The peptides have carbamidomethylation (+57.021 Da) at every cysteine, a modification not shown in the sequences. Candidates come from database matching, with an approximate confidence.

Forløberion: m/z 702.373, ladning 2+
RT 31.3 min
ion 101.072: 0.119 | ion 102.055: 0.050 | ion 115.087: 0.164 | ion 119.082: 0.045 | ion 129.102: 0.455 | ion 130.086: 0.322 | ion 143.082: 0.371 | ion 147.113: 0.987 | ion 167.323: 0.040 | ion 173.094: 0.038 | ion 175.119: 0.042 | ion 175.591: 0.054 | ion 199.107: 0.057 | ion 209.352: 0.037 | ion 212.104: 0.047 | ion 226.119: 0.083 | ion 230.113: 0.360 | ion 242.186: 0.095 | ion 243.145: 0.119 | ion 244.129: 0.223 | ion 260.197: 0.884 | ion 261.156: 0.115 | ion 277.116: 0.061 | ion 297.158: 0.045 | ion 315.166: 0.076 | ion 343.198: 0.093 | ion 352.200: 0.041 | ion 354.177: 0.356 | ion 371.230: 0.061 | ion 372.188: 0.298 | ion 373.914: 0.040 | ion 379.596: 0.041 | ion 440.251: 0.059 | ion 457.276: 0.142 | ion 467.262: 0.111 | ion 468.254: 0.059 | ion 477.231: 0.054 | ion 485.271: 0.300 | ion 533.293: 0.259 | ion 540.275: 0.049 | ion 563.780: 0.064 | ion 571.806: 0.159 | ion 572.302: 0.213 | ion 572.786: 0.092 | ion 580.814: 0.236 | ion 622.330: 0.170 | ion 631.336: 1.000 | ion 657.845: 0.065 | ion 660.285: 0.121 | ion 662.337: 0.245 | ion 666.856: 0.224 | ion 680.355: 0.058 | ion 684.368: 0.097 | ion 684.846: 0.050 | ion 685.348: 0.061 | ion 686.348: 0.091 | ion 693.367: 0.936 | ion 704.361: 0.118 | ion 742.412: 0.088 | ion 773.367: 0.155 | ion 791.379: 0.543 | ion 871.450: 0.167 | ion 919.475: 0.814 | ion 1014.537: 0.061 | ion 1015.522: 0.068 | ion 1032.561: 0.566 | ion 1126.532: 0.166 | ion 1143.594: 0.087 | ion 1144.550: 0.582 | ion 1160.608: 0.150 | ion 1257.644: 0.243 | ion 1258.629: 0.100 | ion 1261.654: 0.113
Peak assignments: 147.11 [y_1]; 260.20 [y_2]; 533.29 [y_5]; 662.34 [y_6]; 791.38 [y_7]; 919.48 [y_8]; 1032.56 [y_9]; 1160.61 [y_10]; 580.81 [y_10 2+]; 1261.65 [y_11]; 631.34 [y_11 2+]; 666.86 [y_12 2+]; 143.08 [b_2]; 244.13 [b_3]; 372.19 [b_4]; 485.27 [b_5]; 742.41 [b_7]; 871.45 [b_8]; 1144.55 [b_11]; 572.79 [b_11 2+]; 1257.64 [b_12]; 129.10 [y_1-H2O]; 130.09 [y_1-NH3]; 242.19 [y_2-H2O]; 371.23 [y_3-H2O]; 773.37 [y_7-H2O]; 1014.54 [y_9-H2O]; 1143.59 [y_10-NH3]; 571.81 [y_10-H2O 2+]; 572.30 [y_10-NH3 2+]; 622.33 [y_11-H2O 2+]; 657.85 [y_12-H2O 2+]; 226.12 [b_3-H2O]; 354.18 [b_4-H2O]; 467.26 [b_5-H2O]; 1126.53 [b_11-H2O]; 563.78 [b_11-H2O 2+]; 115.09 [a_2]; 457.28 [a_5]; 693.37 [precursor-H2O 2+]; 173.09 [int AT]; 212.10 [int TQ-H2O]; 230.11 [int TQ]; 343.20 [int TQL]; 101.07 [imm(Q)]; 102.06 [imm(E)]
Top candidate: AATQLKEEGSEIK
Estimated confidence: 99%
Modifications: none | Calculated monoisotopic mass: 1402.7304 Da | Bond coverage: 10 of 12 | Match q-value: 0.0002 | Precursor neutral mass: 1402.731 Da | Order not fixed by the main ion series: G9-E11

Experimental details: The study covers Caenorhabditis briggsae and Pristionchus pacificus. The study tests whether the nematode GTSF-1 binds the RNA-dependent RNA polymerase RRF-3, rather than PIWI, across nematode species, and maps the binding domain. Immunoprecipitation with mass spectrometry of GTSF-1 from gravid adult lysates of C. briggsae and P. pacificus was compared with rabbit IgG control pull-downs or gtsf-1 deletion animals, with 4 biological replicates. The sample: material: whole animals (gravid adults); genotype: wild type; treatment: IgG control (rabbit IgG); time: adult; extract: immunoprecipitation. Protein cleavage by trypsin. The mass spectrometer used was Q Exactive Plus, with HCD as the fragmentation method.